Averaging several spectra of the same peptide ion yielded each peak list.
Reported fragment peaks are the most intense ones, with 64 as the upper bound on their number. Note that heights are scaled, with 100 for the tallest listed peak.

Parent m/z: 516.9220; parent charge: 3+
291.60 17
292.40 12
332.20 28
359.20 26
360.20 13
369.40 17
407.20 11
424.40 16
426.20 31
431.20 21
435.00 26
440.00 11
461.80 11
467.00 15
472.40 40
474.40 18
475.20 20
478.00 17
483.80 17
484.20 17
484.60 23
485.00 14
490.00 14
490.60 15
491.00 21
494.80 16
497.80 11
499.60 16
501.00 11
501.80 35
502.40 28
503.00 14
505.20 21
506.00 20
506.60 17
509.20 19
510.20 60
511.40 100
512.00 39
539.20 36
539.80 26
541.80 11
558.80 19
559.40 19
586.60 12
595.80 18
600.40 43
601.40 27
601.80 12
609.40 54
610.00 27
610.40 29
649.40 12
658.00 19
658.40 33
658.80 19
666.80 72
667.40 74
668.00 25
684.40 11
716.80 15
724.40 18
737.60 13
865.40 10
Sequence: TDDTNHQHQLALR
Est. probability: 99%
Modifications: none
Molecular formula: C63H101N23O23
Matched intensity: 30%
Order not fixed by the main ion series: A11-R13
Matched peaks:
mz,ion
332.20,b3
359.20,y3
369.40,y6++
472.40,y4
475.20,b8++
501.80,y8++
539.20,b9++
558.80,y9++
595.80,b10++
600.40,y5
609.40,y10++
666.80,y11++
684.40,b6
724.40,y12++
737.60,y6
865.40,y7

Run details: The specimen is from Danio rerio. Fragmentation method: CID. Fragment tolerance: 0.5 m/z.